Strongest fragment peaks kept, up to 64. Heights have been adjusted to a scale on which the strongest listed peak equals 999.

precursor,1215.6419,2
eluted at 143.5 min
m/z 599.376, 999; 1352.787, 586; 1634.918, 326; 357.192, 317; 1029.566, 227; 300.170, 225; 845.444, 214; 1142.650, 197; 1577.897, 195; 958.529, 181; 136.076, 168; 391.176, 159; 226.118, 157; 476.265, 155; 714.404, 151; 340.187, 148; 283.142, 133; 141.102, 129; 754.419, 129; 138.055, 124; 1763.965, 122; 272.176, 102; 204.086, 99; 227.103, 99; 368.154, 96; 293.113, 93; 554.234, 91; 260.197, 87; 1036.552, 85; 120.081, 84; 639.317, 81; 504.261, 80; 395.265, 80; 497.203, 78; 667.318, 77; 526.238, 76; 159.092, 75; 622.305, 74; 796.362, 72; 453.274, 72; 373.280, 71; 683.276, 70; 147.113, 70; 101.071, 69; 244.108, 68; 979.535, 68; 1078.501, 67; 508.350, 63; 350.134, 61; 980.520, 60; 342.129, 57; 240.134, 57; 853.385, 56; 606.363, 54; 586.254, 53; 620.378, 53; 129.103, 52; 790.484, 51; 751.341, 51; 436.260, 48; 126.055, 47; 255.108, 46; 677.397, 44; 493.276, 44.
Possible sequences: {"IWGFYEGPQPILAIMDPEIIK": "99%"}
Modified residues: none; Elemental formula: C117H176N24O30S; Monoisotopic mass: 2429.2705 Da; Explained intensity: 79%; Cleavages seen: 16 of 20; Observed mass: 2429.269 Da; Order not fixed by the main ion series: I1-W2, P8-Q9, P10-I11, P17-E18
Peak annotations:
m/z 101.071: imm(Q)
m/z 120.081: imm(F)
m/z 129.103: y1-H2O+
m/z 136.076: imm(Y)
m/z 147.113: y1+
m/z 159.092: imm(W)
m/z 226.118: internal PQ
m/z 227.103: internal PE
m/z 244.108: internal WG
m/z 260.197: y2+
m/z 272.176: a2+
m/z 283.142: internal GPQ
m/z 293.113: internal YE
m/z 300.170: b2+
m/z 340.187: internal PEI
m/z 342.129: internal DPE
m/z 350.134: internal YEG
m/z 357.192: b3+
m/z 373.280: y3+
m/z 391.176: internal WGF
m/z 395.265: internal PILA
m/z 453.274: internal PEII
m/z 476.265: a4+
m/z 497.203: internal GFYE
m/z 504.261: b4+
m/z 508.350: internal PILAI
m/z 599.376: y5+
m/z 620.378: internal PQPILA
m/z 667.318: b5+
m/z 714.404: y6+
m/z 796.362: b6+
m/z 845.444: y7+
m/z 853.385: b7+
m/z 958.529: y8+
m/z 1029.566: y9+
m/z 1078.501: b9+
m/z 1142.650: y10+
m/z 1352.787: y12+
m/z 1577.897: y14+
m/z 1634.918: y15+
m/z 1763.965: y16+

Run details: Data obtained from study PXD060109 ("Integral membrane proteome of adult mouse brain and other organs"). Sample origin: Mus musculus. Recorded for this sample: genotype: wild type; material: intestine; extract: integral membrane fraction (carbonate-extracted); time: adult. Proteolysis: trypsin.